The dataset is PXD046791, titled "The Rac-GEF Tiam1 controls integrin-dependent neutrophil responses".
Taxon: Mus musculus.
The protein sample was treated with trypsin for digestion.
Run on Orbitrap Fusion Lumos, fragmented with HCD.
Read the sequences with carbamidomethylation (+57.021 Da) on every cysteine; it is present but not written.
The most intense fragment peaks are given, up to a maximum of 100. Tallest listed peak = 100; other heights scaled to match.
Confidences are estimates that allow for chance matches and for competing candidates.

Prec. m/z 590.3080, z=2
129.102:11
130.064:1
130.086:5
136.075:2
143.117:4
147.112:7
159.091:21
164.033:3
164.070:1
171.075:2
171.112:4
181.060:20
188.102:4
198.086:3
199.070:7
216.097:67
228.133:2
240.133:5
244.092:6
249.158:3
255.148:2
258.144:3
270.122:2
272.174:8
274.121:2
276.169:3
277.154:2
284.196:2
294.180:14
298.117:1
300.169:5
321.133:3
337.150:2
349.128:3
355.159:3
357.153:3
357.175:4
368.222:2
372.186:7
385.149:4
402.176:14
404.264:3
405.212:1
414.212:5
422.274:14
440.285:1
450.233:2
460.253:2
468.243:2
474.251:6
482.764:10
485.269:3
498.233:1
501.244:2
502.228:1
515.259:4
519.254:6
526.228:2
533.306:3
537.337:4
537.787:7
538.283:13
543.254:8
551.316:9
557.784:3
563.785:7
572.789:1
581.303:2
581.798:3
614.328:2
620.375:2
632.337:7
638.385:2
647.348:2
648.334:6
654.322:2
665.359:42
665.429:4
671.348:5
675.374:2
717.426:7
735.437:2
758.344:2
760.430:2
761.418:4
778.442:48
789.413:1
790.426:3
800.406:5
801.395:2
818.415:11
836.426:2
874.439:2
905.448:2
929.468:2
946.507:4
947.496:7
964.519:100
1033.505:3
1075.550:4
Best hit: SQWLNEKFK (confidence 0.99)
PTMs: none
Share of listed intensity explained: 77%
Observed mass: 1178.601 Da
Labelled peaks:
ion	m/z
y1-H2O	129.102
y1-NH3	130.086
y1	147.112
imm(W)	159.091
a2	188.102
b2-H2O	198.086
b2-NH3	199.070
b2	216.097
internal-LN	228.133
internal-EK-H2O	240.133
internal-NE	244.092
internal-EK	258.144
internal-WL-CO	272.174
y2-H2O	276.169
y2-NH3	277.154
y2	294.180
internal-WL	300.169
internal-LNE	357.175
internal-NEK	372.186
b3-NH3	385.149
b3	402.176
y3-H2O	404.264
internal-EKF	405.212
internal-WLN	414.212
y3	422.274
y7-NH3²⁺	474.251
y7²⁺	482.764
internal-LNEK	485.269
b4-NH3	498.233
b4	515.259
internal-NEKF	519.254
y4-H2O	533.306
y8-H2O²⁺	537.787
y8-NH3²⁺	538.283
internal-WLNE	543.254
y4	551.316
prec-H2O²⁺	581.303
prec-NH3²⁺	581.798
y5-H2O	647.348
y5-NH3	648.334
y5	665.359
b6	758.344
y6-H2O	760.430
y6-NH3	761.418
y6	778.442
y7-H2O	946.507
y7-NH3	947.496
y7	964.519
b8	1033.505
y8-NH3	1075.550